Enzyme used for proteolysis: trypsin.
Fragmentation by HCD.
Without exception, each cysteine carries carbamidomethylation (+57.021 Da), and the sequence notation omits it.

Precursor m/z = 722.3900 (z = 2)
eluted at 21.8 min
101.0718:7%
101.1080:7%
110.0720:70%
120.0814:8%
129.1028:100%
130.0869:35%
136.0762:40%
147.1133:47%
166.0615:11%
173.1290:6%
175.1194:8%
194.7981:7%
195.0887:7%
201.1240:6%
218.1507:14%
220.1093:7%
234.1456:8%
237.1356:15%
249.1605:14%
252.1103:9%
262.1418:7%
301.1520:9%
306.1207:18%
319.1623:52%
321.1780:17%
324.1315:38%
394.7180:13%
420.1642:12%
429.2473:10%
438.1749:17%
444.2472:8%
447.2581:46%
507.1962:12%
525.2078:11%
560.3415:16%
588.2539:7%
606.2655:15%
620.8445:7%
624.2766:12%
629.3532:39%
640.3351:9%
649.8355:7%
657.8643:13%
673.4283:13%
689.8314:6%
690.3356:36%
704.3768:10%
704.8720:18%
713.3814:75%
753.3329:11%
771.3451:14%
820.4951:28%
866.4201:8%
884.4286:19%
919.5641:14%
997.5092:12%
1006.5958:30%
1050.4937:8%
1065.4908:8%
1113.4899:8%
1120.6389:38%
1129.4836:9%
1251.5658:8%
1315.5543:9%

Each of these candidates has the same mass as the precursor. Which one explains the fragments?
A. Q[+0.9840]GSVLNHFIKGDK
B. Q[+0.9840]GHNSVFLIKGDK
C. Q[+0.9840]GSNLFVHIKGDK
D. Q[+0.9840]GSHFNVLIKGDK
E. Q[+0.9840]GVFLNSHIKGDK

B fits best. Matched b and y ions by option: 9 for A, 19 for B, 9 for C, 11 for D and 9 for E.

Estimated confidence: confident
Assignments: 129.1028 (y_1-H2O), 713.3814 (p-H2O²⁺), 110.0720 (H immonium), 319.1623 (y_3), 147.1133 (y_1), 447.2581 (y_4), 629.3532 (y_11²⁺), 1120.6389 (y_10), 324.1315 (b_3), 130.0869 (y_1-NH3), 1006.5958 (y_9), 820.4951 (y_7), 884.4286 (b_8), 306.1207 (b_3-H2O), 438.1749 (b_4), 560.3415 (y_5), 606.2655 (b_6-H2O), 919.5641 (y_8), 771.3451 (b_7), 657.8643 (y_12²⁺), 673.4283 (y_6), 624.2766 (b_6), 507.1962 (b_5-H2O), 420.1642 (b_4-H2O), 997.5092 (b_9), 525.2078 (b_5), 753.3329 (b_7-H2O), 429.2473 (y_4-H2O), 252.1103 (HN internal), 301.1520 (y_3-H2O), 120.0814 (F immonium), 866.4201 (b_8-H2O), 262.1418 (y_2), 195.0887 (GH internal), 620.8445 (y_11-NH3²⁺), 101.1080 (K immonium)